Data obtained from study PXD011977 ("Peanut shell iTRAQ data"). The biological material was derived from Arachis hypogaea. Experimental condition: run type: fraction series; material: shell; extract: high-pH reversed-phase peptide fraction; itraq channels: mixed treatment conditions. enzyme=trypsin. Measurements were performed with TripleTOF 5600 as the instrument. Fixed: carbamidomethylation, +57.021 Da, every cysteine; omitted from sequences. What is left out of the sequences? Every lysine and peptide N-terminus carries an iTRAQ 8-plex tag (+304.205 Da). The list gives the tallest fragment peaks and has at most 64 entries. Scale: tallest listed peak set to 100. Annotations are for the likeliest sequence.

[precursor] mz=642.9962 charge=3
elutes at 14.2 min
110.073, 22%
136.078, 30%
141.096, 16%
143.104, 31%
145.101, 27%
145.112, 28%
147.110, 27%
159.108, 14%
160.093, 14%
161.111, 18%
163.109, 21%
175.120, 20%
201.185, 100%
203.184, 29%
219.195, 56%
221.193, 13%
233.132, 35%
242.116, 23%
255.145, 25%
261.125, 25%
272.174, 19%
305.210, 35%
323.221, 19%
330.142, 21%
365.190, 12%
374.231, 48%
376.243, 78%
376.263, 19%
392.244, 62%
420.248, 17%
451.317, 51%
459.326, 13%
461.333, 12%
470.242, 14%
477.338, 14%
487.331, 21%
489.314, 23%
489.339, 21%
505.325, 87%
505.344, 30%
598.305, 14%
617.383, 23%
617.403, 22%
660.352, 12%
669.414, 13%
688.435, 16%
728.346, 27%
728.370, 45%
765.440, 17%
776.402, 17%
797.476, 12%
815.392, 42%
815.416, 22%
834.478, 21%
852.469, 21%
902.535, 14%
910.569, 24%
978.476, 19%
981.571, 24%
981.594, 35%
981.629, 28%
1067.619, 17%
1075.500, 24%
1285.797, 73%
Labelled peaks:
b2	505.325
b1	392.244
y6	728.370
y7	815.392
cleaved tag	305.210
immonium Y	136.078
y2-NH3	255.145
y9	1075.500
b5-H2O	834.478
b5	852.469
y1	175.120
y2	272.174
y8	978.476
b4	765.440
y4-NH3	470.242
a2	477.338
y5-NH3	598.305
Best hit: SLPYSPYSP[+15.9949]QSQPR, 0.70; else other, 0.30
Observed mass: 1925.967 Da